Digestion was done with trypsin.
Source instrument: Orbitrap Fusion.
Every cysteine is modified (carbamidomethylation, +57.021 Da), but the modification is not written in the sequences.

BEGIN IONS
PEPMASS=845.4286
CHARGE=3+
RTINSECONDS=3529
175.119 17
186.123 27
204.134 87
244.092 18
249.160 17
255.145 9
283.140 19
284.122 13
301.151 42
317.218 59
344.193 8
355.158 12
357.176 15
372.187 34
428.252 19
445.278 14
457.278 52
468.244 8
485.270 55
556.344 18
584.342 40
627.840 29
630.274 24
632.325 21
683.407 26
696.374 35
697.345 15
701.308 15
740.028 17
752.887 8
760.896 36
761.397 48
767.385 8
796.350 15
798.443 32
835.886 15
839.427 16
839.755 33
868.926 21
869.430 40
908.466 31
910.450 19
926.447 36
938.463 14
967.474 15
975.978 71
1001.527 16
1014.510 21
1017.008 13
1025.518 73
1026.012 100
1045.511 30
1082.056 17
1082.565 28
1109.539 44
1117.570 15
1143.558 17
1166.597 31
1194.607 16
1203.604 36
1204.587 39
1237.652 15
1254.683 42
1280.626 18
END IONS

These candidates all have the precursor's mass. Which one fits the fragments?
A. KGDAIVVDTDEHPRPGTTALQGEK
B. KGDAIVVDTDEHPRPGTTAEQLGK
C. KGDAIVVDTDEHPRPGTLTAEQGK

It is B, KGDAIVVDTDEHPRPGTTAEQLGK.

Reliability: 99%
Annotated peaks:
- 204.134: y2+
- 317.218: y3+
- 445.278: y4+
- 1001.527: y10+
- 1254.683: y12+
- 627.840: y12++
- 696.374: y13++
- 760.896: y14++
- 868.926: y16++
- 926.447: y17++
- 975.978: y18++
- 1025.518: y19++
- 1082.056: y20++
- 1117.570: y21++
- 1203.604: y23++
- 186.123: b2+
- 301.151: b3+
- 372.187: b4+
- 485.270: b5+
- 584.342: b6+
- 683.407: b7+
- 798.443: b8+
- 1014.510: b10+
- 1143.558: b11+
- 1280.626: b12+
- 767.385: b14++
- 1045.511: b20++
- 1109.539: b21++
- 1194.607: b23++
- 428.252: y4-NH3+
- 1237.652: y12-NH3+
- 967.474: y18-NH3++
- 1017.008: y19-NH3++
- 283.140: b3-H2O+
- 284.122: b3-NH3+
- 355.158: b4-NH3+
- 468.244: b5-NH3+
- 344.193: a4+
- 457.278: a5+
- 556.344: a6+
- 839.427: parent-H2O+++
- 839.755: parent-NH3+++
- 244.092: int(GDA)
- 357.176: int(GDAI)
- 761.397: y14++ isotope
- 869.430: y16++ isotope
- 1026.012: y19++ isotope
- 1082.565: y20++ isotope